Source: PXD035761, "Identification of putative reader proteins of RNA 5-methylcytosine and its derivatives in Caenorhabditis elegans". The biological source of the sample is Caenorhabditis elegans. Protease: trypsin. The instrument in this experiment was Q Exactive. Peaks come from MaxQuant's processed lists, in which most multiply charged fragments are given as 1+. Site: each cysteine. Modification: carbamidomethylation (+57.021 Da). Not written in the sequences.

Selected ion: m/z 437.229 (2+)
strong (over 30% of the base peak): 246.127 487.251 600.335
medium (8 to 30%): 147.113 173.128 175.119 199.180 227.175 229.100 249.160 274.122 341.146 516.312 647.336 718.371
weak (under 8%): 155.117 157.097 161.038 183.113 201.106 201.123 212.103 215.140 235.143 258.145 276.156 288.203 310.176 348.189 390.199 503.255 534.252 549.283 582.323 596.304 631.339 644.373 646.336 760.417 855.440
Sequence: CIIPNEK, probability 99%
PTMs: only the fixed ones
Formula: C37H64N10O12S
Bonds covered: 5 of 6
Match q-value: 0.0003
Measured neutral mass: 872.443 Da
Residues the ladder does not order: C1-I2
Annotated peaks: 147.113 = y1; 199.180 = internal II-CO; 212.103 = internal PN; 227.175 = internal II; 246.127 = a2; 258.145 = y2-H2O; 274.122 = b2; 276.156 = y2; 341.146 = internal PNE; 390.199 = y3; 487.251 = y4; 582.323 = y5-H2O; 600.335 = y5